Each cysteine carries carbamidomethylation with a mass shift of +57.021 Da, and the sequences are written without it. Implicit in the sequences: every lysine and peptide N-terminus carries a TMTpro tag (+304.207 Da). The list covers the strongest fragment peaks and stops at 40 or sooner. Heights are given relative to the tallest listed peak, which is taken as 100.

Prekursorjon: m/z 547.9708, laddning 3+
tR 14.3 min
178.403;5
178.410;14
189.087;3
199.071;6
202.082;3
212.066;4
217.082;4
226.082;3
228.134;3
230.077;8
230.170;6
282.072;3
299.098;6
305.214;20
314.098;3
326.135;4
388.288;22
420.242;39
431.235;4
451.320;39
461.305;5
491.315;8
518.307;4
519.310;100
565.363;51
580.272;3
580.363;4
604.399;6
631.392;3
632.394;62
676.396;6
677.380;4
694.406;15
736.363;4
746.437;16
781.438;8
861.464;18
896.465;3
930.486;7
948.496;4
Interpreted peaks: {"y1": 451.320, "y2": 565.363, "y3": 694.406, "y4": 781.438, "y5": 896.465, "b1": 420.242, "b2": 519.310, "b3": 632.394, "b4": 746.437, "b5": 861.464, "b6": 948.496, "y3-H2O": 676.396, "y3-NH3": 677.380, "b6-H2O": 930.486, "a2": 491.315, "a3": 604.399, "internal SE-CO": 189.087, "internal SE-H2O": 199.071, "internal ND-CO": 202.082, "internal SE": 217.082, "internal LN": 228.134, "internal ND": 230.077, "whole tag": 305.214}
Best candidate: DVLNDSENK
Match confidence: confident
Competing matches: -
Modified residues: only the fixed ones
Calculated monoisotopic mass: 1640.8867 Da
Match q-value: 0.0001
Organism: Homo sapiens
Measured neutral mass: 1640.891 Da
Residues whose order the peaks leave open: none

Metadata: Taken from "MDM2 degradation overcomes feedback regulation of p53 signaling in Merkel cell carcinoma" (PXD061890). Taxon: Homo sapiens. The study tests whether degrading MDM2 (KTX-049, KT-253) activates p53 more potently than inhibiting it (DS-3032) in Merkel cell carcinoma. In this dataset, virus-positive MCC cell lines MKL-1 and WaGa were treated in triplicate with DMSO, KTX-049 or DS-3032 for 1 or 24 h. Their proteomes were profiled by TMT multiplexing, with each run being one fraction of a cell-line plex. Digestion protease: trypsin. Precursors were fragmented using HCD; instrument: Orbitrap Fusion Lumos.